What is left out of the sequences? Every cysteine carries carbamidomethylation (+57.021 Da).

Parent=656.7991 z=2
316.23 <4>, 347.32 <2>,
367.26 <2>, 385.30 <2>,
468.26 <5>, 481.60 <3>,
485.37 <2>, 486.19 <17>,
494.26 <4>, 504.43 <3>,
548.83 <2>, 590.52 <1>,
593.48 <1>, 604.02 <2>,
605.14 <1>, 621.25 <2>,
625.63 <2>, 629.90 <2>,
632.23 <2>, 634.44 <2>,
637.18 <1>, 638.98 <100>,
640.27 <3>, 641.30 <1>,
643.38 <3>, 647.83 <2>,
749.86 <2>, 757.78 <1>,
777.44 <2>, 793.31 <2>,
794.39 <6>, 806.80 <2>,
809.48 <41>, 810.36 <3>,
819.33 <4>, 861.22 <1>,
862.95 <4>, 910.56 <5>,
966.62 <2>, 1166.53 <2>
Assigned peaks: no assignments
Peptide call: no reliable match
Observed mass: 1311.584 Da

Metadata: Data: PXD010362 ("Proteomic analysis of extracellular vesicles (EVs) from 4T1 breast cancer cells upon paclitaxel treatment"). The analysed material came from Mus musculus. The sample: strain: 4T1; material: extracellular vesicles; treatment: vehicle (cremophor); time: 72 h; medium: EV-depleted medium with 5% FBS. The instrument was LTQ Orbitrap Elite. Low-resolution MS/MS; allow 0.5 m/z on fragment masses.